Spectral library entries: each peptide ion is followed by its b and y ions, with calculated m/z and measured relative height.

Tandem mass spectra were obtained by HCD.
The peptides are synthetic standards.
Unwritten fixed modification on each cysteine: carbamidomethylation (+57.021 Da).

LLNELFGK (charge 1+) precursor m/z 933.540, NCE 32
147.113;18.9 y1
204.134;10.4 y2
227.175;7.9 b2
341.218;17.2 b3
351.203;73.4 y3
464.287;53.1 y4
470.261;100.0 b4
583.345;39.9 b5
593.329;15.1 y5
707.372;35.4 y6
730.413;22.7 b6
787.435;11.5 b7
820.456;6.2 y7

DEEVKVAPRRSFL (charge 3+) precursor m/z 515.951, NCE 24
132.102;3.9 y1
245.077;34.7 b2
374.119;24.1 b3
423.751;6.3 y7^2
473.188;4.4 b4
473.285;16.1 y8^2
537.333;49.8 y9^2
586.867;63.8 y10^2
651.388;100.0 y11^2
715.909;6.0 y12^2

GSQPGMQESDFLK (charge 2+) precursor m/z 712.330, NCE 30
145.061;2.3 b2
147.113;9.5 y1
260.197;2.5 y2
273.119;2.2 b3
407.265;5.8 y3
576.274;78.6 y10^2
609.324;8.8 y5
683.819;5.0 y12^2
738.367;12.8 y6
866.425;11.5 y7
997.466;7.0 y8
1054.487;17.2 y9
1151.540;100.0 y10

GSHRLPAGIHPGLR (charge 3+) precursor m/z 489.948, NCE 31
145.061;1.0 b2
175.119;6.4 y1
219.614;0.7 b4^2
221.642;5.7 y4^2
276.156;2.0 b5^2
282.120;0.7 b3
288.203;0.7 y2
290.172;18.8 y5^2
324.682;1.9 b6^2
345.224;4.3 y3
346.714;1.2 y6^2
360.201;3.3 b7^2
375.224;2.0 y7^2
388.712;7.9 b8^2
438.221;4.3 b4
442.277;100.0 y4
445.254;8.7 b9^2
459.269;2.6 y9^2
513.783;17.2 b10^2
515.811;0.8 y10^2
551.305;4.8 b5
562.310;1.3 b11^2
579.336;16.3 y5
590.820;0.9 b12^2
593.862;2.7 y11^2
647.362;1.2 b13^2
662.391;2.3 y12^2
692.420;1.1 y6
719.395;2.0 b7
749.442;4.4 y7
776.416;15.1 b8
820.479;2.1 y8
889.500;34.9 b9
917.532;1.0 y9
1026.559;1.6 b10

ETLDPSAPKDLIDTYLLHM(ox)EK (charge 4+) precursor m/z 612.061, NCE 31
147.113;3.5 y1
231.098;6.0 b2
276.155;1.4 y2
280.628;2.6 y4^2
337.171;5.5 y5^2
393.713;7.6 y6^2
423.191;14.9 y3
475.244;6.4 y7^2
525.768;12.1 y8^2
560.250;38.5 y4
577.971;8.5 y14^3
583.282;11.7 y9^2
601.650;8.2 y15^3
630.661;6.8 y16^3
639.824;4.7 y10^2
663.012;100.0 y17^3
673.334;35.7 y5
696.366;3.1 y11^2
701.354;19.2 y18^3
739.049;2.7 y19^3
753.879;3.6 y12^2
786.418;26.0 y6
817.927;2.6 y13^2
866.453;26.4 y14^2
901.971;7.4 y15^2
945.487;12.0 y16^2
949.481;9.7 y7
994.014;5.8 y17^2
1050.529;7.1 y8
1051.527;4.2 y18^2
1165.556;10.4 y9
1278.640;2.2 y10